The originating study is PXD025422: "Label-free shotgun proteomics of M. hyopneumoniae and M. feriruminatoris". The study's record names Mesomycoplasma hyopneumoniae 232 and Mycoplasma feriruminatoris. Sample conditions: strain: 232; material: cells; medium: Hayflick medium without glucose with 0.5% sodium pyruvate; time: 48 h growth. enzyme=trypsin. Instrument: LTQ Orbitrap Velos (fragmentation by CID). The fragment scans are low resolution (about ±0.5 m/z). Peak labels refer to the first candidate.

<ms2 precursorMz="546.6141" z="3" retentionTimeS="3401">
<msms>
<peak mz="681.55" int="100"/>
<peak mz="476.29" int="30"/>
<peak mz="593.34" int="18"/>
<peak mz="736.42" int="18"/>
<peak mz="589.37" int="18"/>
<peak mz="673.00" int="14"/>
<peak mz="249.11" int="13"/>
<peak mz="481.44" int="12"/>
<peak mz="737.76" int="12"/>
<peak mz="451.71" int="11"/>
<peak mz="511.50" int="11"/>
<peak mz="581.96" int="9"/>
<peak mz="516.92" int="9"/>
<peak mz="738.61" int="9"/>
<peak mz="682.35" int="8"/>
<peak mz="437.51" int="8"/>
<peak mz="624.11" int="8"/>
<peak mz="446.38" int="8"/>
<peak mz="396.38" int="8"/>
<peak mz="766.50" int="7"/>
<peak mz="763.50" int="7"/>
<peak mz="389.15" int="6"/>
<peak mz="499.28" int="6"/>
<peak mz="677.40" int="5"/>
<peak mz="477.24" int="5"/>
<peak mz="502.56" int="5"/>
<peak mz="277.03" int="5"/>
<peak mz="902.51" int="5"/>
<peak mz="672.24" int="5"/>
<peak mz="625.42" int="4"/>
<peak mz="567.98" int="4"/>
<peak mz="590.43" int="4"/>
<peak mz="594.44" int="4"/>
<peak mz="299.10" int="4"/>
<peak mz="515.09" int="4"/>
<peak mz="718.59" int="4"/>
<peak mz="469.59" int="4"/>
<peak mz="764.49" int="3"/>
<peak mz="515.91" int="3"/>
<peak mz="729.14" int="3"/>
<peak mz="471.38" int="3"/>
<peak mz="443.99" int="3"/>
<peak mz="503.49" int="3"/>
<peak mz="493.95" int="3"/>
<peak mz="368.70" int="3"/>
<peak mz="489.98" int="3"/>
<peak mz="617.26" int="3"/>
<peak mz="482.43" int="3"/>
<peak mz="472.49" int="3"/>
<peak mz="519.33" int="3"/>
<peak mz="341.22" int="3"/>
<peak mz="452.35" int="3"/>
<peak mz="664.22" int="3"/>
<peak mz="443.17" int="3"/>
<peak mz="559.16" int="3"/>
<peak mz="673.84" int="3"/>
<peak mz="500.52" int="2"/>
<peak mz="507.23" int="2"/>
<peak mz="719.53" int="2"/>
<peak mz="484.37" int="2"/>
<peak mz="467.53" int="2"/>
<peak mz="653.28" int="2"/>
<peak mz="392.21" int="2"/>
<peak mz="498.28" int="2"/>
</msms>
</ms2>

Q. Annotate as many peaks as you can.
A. 389.15 y(4); 476.29 y(5) +S; 589.37 y(6) +L; 736.42 y(7) +F; 368.70 y(7)²⁺; 481.44 y(9)²⁺ +PQ; 681.55 y(12)²⁺ +DRE; 392.21 b(3) +YLD; 677.40 b(5) +RE; 902.51 b(7) +PQ; 451.71 b(7)²⁺; 581.96 b(9)²⁺ +FL; 625.42 b(10)²⁺ +S; 249.11 a(2); 477.24 y(5) iso1; 590.43 y(6) iso1

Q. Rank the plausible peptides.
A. YLDREPQFLSGGQK - 0.99

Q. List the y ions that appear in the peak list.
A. y4, y5, y6, y7, y9 and y12.

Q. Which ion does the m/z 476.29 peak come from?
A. The signal at m/z 476.29 is annotated y(5): the last 5 residues (SGGQK), charge 1+.

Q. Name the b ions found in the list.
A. b3, b5, b7, b9 and b10.